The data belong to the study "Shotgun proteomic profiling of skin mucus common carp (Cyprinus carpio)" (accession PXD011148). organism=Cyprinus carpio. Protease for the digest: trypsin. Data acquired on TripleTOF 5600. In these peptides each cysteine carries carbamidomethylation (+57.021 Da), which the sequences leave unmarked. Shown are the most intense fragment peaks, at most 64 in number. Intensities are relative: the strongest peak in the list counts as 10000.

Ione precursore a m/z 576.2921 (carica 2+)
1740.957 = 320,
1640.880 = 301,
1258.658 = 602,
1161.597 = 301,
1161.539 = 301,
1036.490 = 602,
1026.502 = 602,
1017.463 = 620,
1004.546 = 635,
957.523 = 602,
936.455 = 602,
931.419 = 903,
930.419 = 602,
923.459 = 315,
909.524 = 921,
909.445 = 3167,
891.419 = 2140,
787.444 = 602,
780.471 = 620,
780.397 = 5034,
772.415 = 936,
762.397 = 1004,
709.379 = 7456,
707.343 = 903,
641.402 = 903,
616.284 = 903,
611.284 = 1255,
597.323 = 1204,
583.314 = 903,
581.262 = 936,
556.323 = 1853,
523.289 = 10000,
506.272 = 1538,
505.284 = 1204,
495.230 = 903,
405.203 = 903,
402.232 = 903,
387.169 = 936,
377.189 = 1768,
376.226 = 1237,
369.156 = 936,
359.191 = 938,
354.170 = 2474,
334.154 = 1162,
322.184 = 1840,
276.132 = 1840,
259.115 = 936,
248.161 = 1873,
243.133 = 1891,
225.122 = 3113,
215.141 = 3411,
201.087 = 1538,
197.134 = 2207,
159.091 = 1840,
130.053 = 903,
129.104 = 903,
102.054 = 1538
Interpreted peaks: 523.289 [y4]; 709.379 [y5]; 780.397 [y6]; 215.141 [a2]; 909.445 [y7]; 225.122 [b2-18]; 354.170 [b3-18]; 891.419 [y7-18]; 243.133 [b2]; 248.161 [y2]; 159.091 [immonium W]; 276.132 [int FQ]; 102.054 [a1]; 201.087 [int EA]; 611.284 [b5-18]; 376.226 [y3]; 505.284 [y4-18]; 334.154 [int WF]; 762.397 [y6-18]; 359.191 [y3-17]; 369.156 [int EAW-18]; 387.169 [int EAW]
Assignment: ELEAWFQTK 0.99
Chemical formula: C54H78N12O16 | Theoretical neutral mass: 1150.5659 Da | Intensity explained: 65% | Cleavages seen: 6 of 8 | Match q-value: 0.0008 | Precursor neutral mass: 1150.570 Da | Order not fixed by the main ion series: E1-L2, T8-K9